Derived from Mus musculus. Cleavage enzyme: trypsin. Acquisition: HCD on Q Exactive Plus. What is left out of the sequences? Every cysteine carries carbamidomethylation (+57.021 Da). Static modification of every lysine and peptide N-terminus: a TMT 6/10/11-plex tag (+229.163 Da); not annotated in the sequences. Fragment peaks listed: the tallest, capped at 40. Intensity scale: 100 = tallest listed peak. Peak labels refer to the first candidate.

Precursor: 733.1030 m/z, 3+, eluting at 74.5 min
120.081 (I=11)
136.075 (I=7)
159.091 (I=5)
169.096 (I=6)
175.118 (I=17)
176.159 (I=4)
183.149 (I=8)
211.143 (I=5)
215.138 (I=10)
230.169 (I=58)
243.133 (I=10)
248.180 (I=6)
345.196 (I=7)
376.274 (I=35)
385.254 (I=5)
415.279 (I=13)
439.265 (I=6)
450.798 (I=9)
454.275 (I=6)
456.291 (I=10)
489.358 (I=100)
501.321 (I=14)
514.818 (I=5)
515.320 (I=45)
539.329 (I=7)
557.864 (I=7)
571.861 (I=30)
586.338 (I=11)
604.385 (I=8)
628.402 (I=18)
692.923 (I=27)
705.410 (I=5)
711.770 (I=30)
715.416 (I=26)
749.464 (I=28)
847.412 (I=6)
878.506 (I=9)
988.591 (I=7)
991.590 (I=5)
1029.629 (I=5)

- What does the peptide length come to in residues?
  15 residues long.

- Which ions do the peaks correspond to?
  - y1+, 175.118
- y4+, 456.291
- b3++, 415.279
- b4++, 450.798
- b5+, 1029.629
- b5++, 515.320
- b6++, 571.861
- b7++, 628.402
- b8++, 692.923
- y4-NH3+, 439.265
- y5-CH4SO+, 539.329
- y7-CH4SO+, 749.464
- y8-CH4SO+, 878.506
- y9-CH4SO+, 991.590
- p-CH4SO+++, 711.770
- cleaved tag, 230.169

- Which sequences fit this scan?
  LKEAELLEPLM[Oxidation]PAIR [0.99]